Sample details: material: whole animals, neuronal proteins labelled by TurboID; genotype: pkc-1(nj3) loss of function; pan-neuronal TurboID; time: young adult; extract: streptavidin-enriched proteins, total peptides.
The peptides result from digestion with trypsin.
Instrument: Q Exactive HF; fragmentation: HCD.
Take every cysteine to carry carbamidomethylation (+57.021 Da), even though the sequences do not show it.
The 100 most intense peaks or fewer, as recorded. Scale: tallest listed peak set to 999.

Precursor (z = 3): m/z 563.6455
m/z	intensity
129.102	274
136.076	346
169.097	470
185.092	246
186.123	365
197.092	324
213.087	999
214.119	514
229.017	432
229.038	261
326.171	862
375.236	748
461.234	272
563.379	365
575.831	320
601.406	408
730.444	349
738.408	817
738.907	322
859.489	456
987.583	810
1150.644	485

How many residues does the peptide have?
Peptide length = 14 residues.

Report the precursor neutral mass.
Result 1687.915 Da; calc: (m/z − 1.00728) × 3.

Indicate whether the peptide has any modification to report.
Nope.

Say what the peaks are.
mz,ion
136.076,immonium Y
185.092,int(PD-28)
186.123,a2
197.092,b2-17
213.087,int(PD)
214.119,b2
326.171,int(PDL)
375.236,y3
575.831,y9^2
601.406,y5
730.444,y6
738.408,y12^2
738.907,y12^2 iso1
859.489,y7
987.583,y8
1150.644,y9

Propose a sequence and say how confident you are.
{"VNPDLYKEELISIR": 0.99}

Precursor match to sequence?
Calculated m/z 563.6454 implies an error of +0.1 ppm.

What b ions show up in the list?
b2.

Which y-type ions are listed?
y3, y5, y6, y7, y8, y9 and y12.